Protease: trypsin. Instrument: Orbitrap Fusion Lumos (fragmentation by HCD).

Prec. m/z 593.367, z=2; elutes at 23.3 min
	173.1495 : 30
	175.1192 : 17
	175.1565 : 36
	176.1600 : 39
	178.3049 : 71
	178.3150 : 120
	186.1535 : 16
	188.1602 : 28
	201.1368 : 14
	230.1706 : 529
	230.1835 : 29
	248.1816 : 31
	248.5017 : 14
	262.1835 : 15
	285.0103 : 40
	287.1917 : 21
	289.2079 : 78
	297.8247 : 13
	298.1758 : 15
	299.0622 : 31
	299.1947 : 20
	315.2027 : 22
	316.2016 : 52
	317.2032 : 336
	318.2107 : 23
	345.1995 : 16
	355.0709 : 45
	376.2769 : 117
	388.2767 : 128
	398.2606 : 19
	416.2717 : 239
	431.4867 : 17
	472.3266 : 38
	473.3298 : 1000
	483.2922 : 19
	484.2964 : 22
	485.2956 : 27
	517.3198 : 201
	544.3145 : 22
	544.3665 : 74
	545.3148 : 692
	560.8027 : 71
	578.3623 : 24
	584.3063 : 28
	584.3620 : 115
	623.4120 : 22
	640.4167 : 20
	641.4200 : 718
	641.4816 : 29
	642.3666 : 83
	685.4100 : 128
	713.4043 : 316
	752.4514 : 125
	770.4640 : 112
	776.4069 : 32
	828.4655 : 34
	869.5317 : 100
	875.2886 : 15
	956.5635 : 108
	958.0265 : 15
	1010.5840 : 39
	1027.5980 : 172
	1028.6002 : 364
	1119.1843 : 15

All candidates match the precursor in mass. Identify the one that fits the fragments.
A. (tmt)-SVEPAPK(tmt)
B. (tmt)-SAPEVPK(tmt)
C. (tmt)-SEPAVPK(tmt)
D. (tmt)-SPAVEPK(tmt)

Answer: A, (tmt)-SVEPAPK(tmt).

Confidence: near certain, 99%
Peak annotations:
- y2, 473.3298
- y4, 641.4200
- b3, 545.3148
- tag ion, 230.1706
- b1, 317.2032
- b5, 713.4043
- b2, 416.2717
- a3, 517.3198
- a5, 685.4100
- a2, 388.2767
- y5-H2O, 752.4514
- y1, 376.2769
- precursor-H2O^2, 584.3620
- y5, 770.4640
- y6, 869.5317
- b4, 642.3666
- a1, 289.2079
- y3, 544.3665
- y4-H2O, 623.4120
- b2-H2O, 398.2606